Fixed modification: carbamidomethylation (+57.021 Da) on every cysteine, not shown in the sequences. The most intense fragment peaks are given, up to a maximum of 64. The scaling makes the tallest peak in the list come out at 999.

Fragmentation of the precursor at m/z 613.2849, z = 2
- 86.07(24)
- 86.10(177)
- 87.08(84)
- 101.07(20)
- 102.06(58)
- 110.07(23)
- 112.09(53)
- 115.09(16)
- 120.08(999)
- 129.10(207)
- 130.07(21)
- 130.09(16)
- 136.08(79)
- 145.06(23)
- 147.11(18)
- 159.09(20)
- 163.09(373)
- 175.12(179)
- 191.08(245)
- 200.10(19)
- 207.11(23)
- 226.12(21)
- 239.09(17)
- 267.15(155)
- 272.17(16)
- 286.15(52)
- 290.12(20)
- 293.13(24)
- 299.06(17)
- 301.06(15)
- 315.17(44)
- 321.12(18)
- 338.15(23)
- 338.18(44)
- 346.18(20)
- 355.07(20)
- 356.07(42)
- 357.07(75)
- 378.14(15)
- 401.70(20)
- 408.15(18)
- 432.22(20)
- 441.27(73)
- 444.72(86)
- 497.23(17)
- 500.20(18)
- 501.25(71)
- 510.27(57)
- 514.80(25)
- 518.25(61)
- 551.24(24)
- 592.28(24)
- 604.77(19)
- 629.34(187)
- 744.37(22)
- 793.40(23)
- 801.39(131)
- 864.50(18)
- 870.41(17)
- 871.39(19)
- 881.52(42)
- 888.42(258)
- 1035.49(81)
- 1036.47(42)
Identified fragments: {"175.12": "y1 +R", "338.18": "y2 +Y", "501.25": "y3 +Y", "629.34": "y4 +K", "315.17": "y4(2+)", "744.37": "y5 +D", "801.39": "y6 +G", "888.42": "y7 +S", "444.72": "y7(2+)", "1035.49": "y8 +F", "518.25": "y8(2+)", "191.08": "b1 +[+43.0058]-F", "338.15": "b2 +F", "870.41": "y7-18", "871.39": "y7-17", "163.09": "a1", "604.77": "parent-17(2+)", "145.06": "internal-SG", "112.09": "immonium R-17", "120.08": "immonium F", "136.08": "immonium Y"}
What it could be:
1) [+43.0058]-FFSGDKYYR | 0.99
Chemical formula: C58H76N14O16
Calculated monoisotopic mass: 1224.5564 Da
Precursor error: -0.9 ppm
Intensity explained: 64%
Source protein: Vitronectin (VTN, P04004)
Protein positions: 438-446
Neutral mass: 1224.555 Da
Residues the ladder does not order: none

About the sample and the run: Sampled organism(s): Homo sapiens. Sample conditions: material: lung tissue; clinical group: lung squamous cell carcinoma tumor; method: label-free LC-MS/MS, Q Exactive, basic reversed-phase fractionation; fraction: bRPLC fraction 09. For these spectra the fragmentation method was HCD.